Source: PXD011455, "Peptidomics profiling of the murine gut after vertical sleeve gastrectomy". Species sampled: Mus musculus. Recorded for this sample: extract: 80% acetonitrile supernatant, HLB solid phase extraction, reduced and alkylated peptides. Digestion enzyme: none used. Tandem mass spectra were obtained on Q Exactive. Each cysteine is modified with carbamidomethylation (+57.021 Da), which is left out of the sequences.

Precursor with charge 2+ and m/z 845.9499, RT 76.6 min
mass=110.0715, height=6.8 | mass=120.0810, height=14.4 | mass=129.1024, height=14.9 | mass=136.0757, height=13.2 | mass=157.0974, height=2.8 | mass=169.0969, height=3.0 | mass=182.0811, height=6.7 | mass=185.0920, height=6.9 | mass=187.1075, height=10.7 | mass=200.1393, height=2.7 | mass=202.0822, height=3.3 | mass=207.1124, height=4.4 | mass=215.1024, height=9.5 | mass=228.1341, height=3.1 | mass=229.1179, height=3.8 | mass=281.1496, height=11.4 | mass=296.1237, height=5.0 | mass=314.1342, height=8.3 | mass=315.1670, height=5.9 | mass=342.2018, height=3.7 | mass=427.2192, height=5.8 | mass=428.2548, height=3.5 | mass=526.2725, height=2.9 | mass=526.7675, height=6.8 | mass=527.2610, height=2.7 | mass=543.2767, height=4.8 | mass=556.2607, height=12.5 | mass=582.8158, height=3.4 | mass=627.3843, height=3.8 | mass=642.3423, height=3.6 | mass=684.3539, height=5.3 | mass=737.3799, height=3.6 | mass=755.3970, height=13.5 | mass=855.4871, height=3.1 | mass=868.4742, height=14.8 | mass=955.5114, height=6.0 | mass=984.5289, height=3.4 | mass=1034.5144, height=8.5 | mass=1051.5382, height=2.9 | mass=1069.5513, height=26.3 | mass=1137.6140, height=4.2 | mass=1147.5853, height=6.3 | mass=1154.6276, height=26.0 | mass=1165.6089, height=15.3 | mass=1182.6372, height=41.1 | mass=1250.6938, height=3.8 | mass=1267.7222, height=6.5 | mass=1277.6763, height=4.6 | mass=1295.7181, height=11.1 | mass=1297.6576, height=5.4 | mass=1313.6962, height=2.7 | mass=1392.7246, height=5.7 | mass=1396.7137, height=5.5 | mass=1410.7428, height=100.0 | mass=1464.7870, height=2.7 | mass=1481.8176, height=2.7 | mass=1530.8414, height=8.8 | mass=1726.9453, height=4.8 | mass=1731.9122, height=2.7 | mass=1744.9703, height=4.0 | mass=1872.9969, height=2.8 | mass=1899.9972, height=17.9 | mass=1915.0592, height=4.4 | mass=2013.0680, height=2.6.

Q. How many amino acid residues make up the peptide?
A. The peptide is 15 residues long.

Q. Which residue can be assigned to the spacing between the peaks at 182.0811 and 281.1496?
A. Subtraction gives 99.0685, which matches the residue mass of valine (V) (99.0684).

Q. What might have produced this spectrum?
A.
#1 PSELEKALSNLIDVY | very strong

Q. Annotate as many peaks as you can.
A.
182.0811	y1
281.1496	y2
185.0920	b2
314.1342	b3
427.2192	b4
556.2607	b5
684.3539	b6
755.3970	b7
868.4742	b8
955.5114	b9
1069.5513	b10
1182.6372	b11
1295.7181	b12
1410.7428	b13
296.1237	b3-H2O
737.3799	b7-H2O
1051.5382	b10-H2O
526.2725	b10-H2O++
526.7675	b10-NH3++
1165.6089	b11-NH3
582.8158	b11-H2O++
1392.7246	b13-H2O
157.0974	a2
1267.7222	a12
187.1075	int. DV-CO
200.1393	int. KA
202.0822	int. SN
215.1024	int. DV
228.1341	int. NL
229.1179	int. ID
315.1670	int. LSN
342.2018	int. LID
136.0757	imm(Y)

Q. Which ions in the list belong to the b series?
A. b2, b3, b4, b5, b6, b7, b8, b9, b10, b11, b12 and b13.

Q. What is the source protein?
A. Protein S100-A8 (S100a8, P27005), residues 2 to 16.